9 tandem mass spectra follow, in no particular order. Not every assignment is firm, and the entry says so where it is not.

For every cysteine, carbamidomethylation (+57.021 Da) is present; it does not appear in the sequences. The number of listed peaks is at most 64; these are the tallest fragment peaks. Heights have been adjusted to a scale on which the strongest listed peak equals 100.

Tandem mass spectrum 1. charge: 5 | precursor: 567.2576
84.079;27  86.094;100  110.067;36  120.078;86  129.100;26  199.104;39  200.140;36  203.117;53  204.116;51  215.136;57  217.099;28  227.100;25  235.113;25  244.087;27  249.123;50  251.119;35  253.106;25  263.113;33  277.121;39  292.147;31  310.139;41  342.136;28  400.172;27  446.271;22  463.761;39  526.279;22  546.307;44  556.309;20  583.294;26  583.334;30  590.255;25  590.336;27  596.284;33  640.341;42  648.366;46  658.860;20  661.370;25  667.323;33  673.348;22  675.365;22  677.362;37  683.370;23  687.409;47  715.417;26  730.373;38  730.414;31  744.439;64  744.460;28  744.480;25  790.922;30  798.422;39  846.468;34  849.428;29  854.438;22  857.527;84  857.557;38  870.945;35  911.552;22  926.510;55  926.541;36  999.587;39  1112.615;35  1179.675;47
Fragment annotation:
y4	446.271
y5	583.334
y8	926.510
y8++	463.761
y11	1179.675
y11++	590.336
y12++	658.860
y14++	790.922
y15++	870.945
b5	590.255
a2	235.113
int(DPE)	342.136
int(PVFHDA)	667.323
imm(L/I)	86.094
imm(F)	120.078
Possible sequences:
* FDPETNSDDACTYHPGVPVFHDALK (90%)

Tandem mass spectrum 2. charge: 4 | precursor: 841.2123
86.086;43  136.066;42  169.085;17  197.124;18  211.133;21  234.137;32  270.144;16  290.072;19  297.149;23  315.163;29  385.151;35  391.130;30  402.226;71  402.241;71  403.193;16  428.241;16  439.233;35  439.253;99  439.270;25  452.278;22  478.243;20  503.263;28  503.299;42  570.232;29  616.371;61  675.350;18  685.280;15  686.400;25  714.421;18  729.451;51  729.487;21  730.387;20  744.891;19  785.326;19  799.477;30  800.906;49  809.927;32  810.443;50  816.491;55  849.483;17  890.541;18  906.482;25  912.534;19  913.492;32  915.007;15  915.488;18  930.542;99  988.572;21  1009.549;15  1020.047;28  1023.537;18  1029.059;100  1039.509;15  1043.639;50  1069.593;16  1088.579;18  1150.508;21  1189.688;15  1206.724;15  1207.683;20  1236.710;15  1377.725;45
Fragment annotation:
y4	402.241
y5	503.299
y6	616.371
y7	729.451
y8	816.491
y9	930.542
y10	1043.639
b14++	809.927
b16++	915.007
b18++	1029.059
y8-NH3	799.477
y9-H2O	912.534
y9-NH3	913.492
b3-NH3	385.151
b10-NH3	1150.508
b14-H2O++	800.906
b16-NH3++	906.482
b18-H2O++	1020.047
b19-H2O++	1069.593
b21-H2O++	1207.683
int(CET)	391.130
Possible sequences:
* QLCETSTPLHPQLLPLIDVYINSILTPASK (60%)
* other (40%)

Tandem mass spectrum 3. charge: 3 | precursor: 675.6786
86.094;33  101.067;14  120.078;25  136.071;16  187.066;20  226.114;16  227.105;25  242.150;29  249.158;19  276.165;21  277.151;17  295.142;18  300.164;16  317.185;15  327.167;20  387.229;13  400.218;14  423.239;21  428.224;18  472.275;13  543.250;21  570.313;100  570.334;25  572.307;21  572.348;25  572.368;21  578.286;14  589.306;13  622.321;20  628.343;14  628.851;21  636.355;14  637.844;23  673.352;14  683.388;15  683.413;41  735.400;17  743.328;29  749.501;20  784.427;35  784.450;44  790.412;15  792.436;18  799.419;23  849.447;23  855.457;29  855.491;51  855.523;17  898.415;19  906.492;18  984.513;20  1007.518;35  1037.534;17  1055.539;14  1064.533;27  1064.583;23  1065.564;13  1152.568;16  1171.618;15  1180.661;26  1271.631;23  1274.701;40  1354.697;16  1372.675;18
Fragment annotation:
y2	276.165
y3	423.239
y4	570.313
y5	683.388
y6	784.427
y7	855.457
y8	984.513
y9	1055.539
y11	1271.631
y12	1372.675
y9-H2O	1037.534
y10-H2O	1152.568
int(PQT)	327.167
imm(L/I)	86.094
imm(F)	120.078
Possible sequences:
* DALQPQTTDAEATIFFTR (99%)

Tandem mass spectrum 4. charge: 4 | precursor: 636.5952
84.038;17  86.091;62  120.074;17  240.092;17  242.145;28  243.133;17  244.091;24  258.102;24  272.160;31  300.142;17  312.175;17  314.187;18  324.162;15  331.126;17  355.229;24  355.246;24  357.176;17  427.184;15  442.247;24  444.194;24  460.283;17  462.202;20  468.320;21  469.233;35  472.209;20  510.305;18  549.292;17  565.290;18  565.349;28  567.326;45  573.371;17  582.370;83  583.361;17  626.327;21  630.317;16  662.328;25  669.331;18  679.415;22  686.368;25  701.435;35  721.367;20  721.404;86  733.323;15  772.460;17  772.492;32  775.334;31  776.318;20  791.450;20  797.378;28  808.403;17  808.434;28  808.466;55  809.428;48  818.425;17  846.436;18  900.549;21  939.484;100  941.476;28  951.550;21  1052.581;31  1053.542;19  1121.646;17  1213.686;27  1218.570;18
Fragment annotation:
y4	510.305
y6	721.404
y7	808.434
y8	939.484
b3	355.229
b4	468.320
b5	582.370
b6	679.415
b7	808.466
b10	1121.646
b5-NH3	565.349
b7-NH3	791.450
Possible sequences:
* LQLLNPEIEAEQILMSPNSYIK (90%)

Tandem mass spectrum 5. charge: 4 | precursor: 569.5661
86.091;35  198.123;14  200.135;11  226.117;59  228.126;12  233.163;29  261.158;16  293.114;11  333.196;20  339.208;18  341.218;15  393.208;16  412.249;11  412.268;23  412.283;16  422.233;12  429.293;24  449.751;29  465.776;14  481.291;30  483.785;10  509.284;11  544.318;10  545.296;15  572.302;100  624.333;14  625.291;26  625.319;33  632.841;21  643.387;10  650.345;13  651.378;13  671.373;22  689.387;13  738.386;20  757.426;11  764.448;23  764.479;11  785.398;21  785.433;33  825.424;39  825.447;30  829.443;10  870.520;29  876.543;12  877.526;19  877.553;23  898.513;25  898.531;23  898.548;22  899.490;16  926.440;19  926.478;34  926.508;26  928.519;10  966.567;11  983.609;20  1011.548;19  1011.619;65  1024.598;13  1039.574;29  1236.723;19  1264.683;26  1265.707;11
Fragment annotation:
y2	333.196
y4	625.291
y5	738.386
y6	825.424
y7	926.478
y8	1039.574
y10	1264.683
y10++	632.841
y11++	689.387
b4	412.268
b5	572.302
b6	671.373
b7	785.398
b7++	393.208
b8++	449.751
y10-NH3++	624.333
b4-NH3++	198.123
b16-H2O++	898.513
int(IPQ)	339.208
int(NLI)	341.218
Possible sequences:
* RLAACVNLIPQITSIYEWK (99%)

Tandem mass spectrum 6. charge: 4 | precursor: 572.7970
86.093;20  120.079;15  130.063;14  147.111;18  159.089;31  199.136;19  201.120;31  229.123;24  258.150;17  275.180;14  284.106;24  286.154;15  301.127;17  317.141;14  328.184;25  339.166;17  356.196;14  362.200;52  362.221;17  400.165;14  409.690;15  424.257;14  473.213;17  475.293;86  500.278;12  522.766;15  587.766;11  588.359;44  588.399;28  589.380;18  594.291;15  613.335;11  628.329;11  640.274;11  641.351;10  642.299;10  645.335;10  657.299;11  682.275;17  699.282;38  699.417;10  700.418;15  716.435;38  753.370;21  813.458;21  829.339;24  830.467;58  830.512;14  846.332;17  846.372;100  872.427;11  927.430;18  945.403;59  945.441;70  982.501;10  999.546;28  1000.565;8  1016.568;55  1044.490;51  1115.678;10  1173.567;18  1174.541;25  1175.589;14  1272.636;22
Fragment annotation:
y1	147.111
y3	362.200
y4	475.293
y6	716.435
y7	830.467
y8	1016.568
b6	699.282
b8	945.403
b8++	473.213
b9	1044.490
y2-NH3	258.150
y6-NH3	699.417
y7-NH3	813.458
y8-NH3	999.546
b7-NH3	829.339
int(VW)	286.154
int(WN)	301.127
int(VVE)	328.184
imm(F)	120.079
imm(W)	159.089
Possible sequences:
* NQHFDGFVVEVWNQLLSQK (99%)

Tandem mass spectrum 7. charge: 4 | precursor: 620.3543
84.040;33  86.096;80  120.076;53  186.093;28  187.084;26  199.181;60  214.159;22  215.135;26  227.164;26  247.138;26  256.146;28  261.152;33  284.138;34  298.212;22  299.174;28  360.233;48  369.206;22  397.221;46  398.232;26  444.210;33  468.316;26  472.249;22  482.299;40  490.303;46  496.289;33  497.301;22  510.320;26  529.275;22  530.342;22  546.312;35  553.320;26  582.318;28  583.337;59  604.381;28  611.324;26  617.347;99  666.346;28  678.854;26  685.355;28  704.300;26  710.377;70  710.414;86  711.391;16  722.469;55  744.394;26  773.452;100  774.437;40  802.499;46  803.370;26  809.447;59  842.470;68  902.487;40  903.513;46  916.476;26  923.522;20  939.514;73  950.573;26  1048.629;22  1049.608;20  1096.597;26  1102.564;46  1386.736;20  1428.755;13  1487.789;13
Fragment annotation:
y2	261.152
y3	360.233
y4	546.312
y5	617.347
y7	773.452
y8	902.487
y13	1428.755
b4	510.320
b6	722.469
y4-NH3	529.275
a2	199.181
imm(L/I)	86.096
Possible sequences:
* ILPWLVSQLDLGQLEGVAWVNK (90%)

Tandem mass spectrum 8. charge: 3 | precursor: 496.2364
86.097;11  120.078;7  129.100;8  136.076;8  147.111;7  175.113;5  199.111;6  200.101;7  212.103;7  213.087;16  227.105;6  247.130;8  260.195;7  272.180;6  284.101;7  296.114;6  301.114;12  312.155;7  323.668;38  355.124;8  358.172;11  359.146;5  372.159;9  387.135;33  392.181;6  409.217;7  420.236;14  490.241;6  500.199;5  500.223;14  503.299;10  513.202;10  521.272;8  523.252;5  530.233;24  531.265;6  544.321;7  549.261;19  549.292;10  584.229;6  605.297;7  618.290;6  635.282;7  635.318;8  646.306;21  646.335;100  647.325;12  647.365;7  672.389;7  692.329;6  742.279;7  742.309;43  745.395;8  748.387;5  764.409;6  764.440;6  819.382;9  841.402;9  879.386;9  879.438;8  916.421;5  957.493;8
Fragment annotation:
y1	147.111
y2	260.195
y4	549.261
y5	646.335
y5++	323.668
y6	745.395
b4	358.172
b8	742.309
y4-H2O	531.265
b3-H2O	212.103
b6-NH3	513.202
int(QGD)	301.114
int(PDV)	312.155
int(PEC)	387.135
imm(L/I)	86.097
Possible sequences:
* ASAQGDPDVPECLK (90%)

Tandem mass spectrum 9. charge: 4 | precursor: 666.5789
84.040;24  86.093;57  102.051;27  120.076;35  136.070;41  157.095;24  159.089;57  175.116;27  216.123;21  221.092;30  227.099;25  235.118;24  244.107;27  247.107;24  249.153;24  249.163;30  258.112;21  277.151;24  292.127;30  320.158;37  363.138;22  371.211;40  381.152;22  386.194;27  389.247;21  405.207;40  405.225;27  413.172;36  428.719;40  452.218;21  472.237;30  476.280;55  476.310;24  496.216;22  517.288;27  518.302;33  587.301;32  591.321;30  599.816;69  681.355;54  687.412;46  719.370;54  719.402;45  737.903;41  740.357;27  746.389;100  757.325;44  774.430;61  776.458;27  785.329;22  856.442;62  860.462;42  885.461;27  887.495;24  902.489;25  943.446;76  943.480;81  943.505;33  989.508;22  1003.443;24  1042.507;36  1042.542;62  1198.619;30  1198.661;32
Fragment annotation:
y1	175.116
y3	389.247
y4	476.280
y5	591.321
y6	719.370
y7	856.442
y7++	428.719
y8	943.446
y8++	472.237
y9	1042.542
y11	1198.619
y11++	599.816
y12++	681.355
b2	277.151
b3	405.207
b9	1003.443
a2	249.163
int(HQD)	381.152
int(PEGE)	413.172
imm(W)	159.089
Possible sequences:
* IYQPEGEEGWLYGVVSHQDSITR (99%)

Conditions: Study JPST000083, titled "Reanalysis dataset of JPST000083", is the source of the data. The sample was prepared from Homo sapiens. Deep proteome profiling of a human induced pluripotent stem cell line by single-shot LC-MS/MS on a two-meter monolithic silica C18 capillary column without prefractionation. there are no experimental groups. Digestion: trypsin. The instrument was TripleTOF 5600.